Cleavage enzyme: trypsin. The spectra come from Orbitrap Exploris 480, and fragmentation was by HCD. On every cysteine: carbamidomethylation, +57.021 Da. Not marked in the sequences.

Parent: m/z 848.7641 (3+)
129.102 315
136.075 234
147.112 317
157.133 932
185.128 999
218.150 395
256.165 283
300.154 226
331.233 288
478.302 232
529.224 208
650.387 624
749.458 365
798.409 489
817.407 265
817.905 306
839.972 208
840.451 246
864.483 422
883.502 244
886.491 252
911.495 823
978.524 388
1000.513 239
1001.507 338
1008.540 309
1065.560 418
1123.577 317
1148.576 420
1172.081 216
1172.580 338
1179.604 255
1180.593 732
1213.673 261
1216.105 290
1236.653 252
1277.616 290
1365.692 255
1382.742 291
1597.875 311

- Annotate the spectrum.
  147.112: y1 +K
218.150: y2 +A
331.233: y3 +L
478.302: y4 +F
650.387: y6 +TA
749.458: y7 +V
864.483: y8 +D
978.524: y9 +N
1065.560: y10 +S
1179.604: y11 +N
817.407: y15²⁺
1180.593: y21²⁺
1216.105: y22²⁺ +A
185.128: b2 +LA
300.154: b3 +D
529.224: b5 +ND
798.409: b7 +IR
911.495: b8 +I
1008.540: b9 +P
1236.653: b11 +LD
1365.692: b12 +E
129.102: y1-H2O
1172.081: y21-NH3²⁺
157.133: a2
883.502: a8
817.905: y15²⁺ M+1
1172.580: y21-NH3²⁺ M+1

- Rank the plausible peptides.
  LADNDIRIPLDENSNDVTAFLAK
Probability: 90%
Runners-up: none

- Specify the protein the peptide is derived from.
  Pyruvate kinase (pyk, A0A6N2QYU3, Bacteroides intestinalis), residues 335 to 357; number of other genes with the same peptide: 1.